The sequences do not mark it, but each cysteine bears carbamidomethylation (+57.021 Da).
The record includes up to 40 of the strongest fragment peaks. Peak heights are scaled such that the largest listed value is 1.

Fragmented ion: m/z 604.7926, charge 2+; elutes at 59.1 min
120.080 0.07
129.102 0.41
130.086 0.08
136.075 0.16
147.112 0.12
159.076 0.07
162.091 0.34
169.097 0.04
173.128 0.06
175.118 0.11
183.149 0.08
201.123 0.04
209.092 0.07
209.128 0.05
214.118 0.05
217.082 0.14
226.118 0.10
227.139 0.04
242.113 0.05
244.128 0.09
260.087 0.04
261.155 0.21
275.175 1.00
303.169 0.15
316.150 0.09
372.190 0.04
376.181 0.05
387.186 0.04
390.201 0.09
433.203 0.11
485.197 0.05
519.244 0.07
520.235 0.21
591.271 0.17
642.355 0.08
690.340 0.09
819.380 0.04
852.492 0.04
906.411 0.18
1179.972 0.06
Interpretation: [Delta:H(2)C(2)]-YLSEVASGDNK [85%]; something unlisted [15%]
Calculated monoisotopic mass: 1207.5721 Da
Mass error: -1.2 ppm
Matched intensity: 82%
Backbone bonds with an ion: 9 of 10
Protein match: 14-3-3 protein beta/alpha (YWHAB, P31946)
Protein positions: 130-140
Taxon: Homo sapiens
Precursor neutral mass: 1207.571 Da
Stretches of unproven order: Y1-L2
Labelled peaks: 147.112 -> y1, 261.155 -> y2, 376.181 -> y3, 433.203 -> y4, 520.235 -> y5, 591.271 -> y6, 690.340 -> y7, 819.380 -> y8, 906.411 -> y9, 303.169 -> b2, 390.201 -> b3, 519.244 -> b4, 129.102 -> y1-H2O, 130.086 -> y1-NH3, 244.128 -> y2-NH3, 372.190 -> b3-H2O, 162.091 -> a1, 275.175 -> a2, 159.076 -> AS internal, 173.128 -> LS-CO internal, 201.123 -> LS internal, 217.082 -> SE internal, 260.087 -> SGD internal, 316.150 -> SEV internal, 387.186 -> SEVA internal, 136.075 -> imm. Y

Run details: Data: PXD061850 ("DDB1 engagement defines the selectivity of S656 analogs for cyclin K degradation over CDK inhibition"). The material is from Homo sapiens. Sample conditions: strain: OCI-AML5; material: cells. The proteins had been digested by trypsin. Fragment spectra were generated by HCD and measured on Q Exactive HF.